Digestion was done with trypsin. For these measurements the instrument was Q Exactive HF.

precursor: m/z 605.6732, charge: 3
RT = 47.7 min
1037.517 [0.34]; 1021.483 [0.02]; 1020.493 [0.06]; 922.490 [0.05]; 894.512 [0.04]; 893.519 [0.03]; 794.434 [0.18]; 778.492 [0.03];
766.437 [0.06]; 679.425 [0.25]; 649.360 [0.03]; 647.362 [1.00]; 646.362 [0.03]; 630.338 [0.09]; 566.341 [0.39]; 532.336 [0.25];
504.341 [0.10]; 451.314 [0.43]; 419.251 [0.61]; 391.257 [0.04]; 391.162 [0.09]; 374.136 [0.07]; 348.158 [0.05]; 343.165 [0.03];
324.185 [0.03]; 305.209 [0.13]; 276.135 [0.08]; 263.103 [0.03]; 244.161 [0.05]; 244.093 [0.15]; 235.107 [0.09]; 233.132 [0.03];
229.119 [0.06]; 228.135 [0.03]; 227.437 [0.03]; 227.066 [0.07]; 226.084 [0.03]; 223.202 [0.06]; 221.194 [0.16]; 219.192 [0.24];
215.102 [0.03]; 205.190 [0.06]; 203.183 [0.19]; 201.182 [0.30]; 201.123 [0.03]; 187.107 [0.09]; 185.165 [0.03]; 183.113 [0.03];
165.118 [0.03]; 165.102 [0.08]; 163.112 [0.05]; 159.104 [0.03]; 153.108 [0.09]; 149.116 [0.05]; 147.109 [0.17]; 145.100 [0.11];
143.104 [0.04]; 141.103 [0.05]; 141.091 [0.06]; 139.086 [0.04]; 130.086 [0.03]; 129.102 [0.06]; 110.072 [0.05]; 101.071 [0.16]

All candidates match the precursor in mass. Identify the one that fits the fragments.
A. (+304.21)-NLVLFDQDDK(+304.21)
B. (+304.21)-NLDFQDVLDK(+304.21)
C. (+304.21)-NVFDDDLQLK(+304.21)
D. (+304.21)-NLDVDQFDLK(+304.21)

Best fit: B

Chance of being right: 99%
Fragment annotation:
- y1, 451.31
- y2, 566.34
- y3, 679.43
- y4, 778.49
- y5, 893.52
- b1, 419.25
- b2, 532.34
- b3, 647.36
- b4, 794.43
- b5, 922.49
- b6, 1037.52
- b3-NH3, 630.34
- b6-NH3, 1020.49
- a1, 391.26
- a2, 504.34
- a4, 766.44
- DV-CO internal, 187.11
- DV internal, 215.10
- DF-CO internal, 235.11
- QD internal, 244.09
- DF internal, 263.10
- DFQ internal, 391.16
- imm Q, 101.07
- tag ion, 305.21